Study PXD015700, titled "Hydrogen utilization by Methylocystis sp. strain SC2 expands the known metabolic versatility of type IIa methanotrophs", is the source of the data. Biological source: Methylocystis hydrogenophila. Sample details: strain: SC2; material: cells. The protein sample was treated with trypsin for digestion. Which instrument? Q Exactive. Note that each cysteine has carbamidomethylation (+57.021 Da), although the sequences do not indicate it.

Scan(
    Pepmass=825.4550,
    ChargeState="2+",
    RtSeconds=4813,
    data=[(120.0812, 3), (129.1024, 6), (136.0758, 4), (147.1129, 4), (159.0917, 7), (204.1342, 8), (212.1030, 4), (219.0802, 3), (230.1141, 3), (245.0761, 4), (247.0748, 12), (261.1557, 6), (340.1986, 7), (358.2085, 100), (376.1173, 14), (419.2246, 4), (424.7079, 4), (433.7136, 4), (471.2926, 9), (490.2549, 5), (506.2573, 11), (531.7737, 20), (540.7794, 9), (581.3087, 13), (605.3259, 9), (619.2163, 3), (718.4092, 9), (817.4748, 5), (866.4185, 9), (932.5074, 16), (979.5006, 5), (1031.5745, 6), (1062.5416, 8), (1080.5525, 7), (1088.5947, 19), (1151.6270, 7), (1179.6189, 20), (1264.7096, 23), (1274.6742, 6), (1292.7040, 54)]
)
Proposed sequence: RASMFSSVITVIPGGK - 99%
Modifications: none | Formula: C73H124N20O21S | Intensity explained: 72% | Bond coverage: 8 of 15 | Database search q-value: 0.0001 | Precursor neutral mass: 1648.895 Da | Residues whose order the peaks leave open: R1-V8
Identified fragments: immonium F = 120.08, y(1)-H2O+ = 129.10, y(1)+ = 147.11, y(2)+ = 204.13, int PGG = 212.10, int SM = 219.08, y(3)+ = 261.16, y(4)-H2O+ = 340.20, y(4)+ = 358.21, b(8)-H2O++ = 424.71, b(8)++ = 433.71, y(5)+ = 471.29, b(9)++ = 490.25, b(10)-H2O++ = 531.77, b(10)++ = 540.78, b(11)-H2O++ = 581.31, b(8)+ = 866.42, b(9)+ = 979.50, b(10)-H2O+ = 1062.54, b(10)+ = 1080.55, a(11)+ = 1151.63, b(11)+ = 1179.62, a(12)+ = 1264.71, b(12)+ = 1292.70
Further peaks fit a co-eluting peptide: MDEWGVDVIVSGSQK, 2+, precursor 825.39. Ions: b(2)+ = 247.07, b(3)+ = 376.12, y(4)+ = 419.22, y(5)+ = 506.26, y(6)+ = 605.33, b(5)+ = 619.22, y(7)+ = 718.41, y(8)+ = 817.47, y(9)+ = 932.51, y(10)+ = 1031.57, y(11)+ = 1088.59, y(12)+ = 1274.67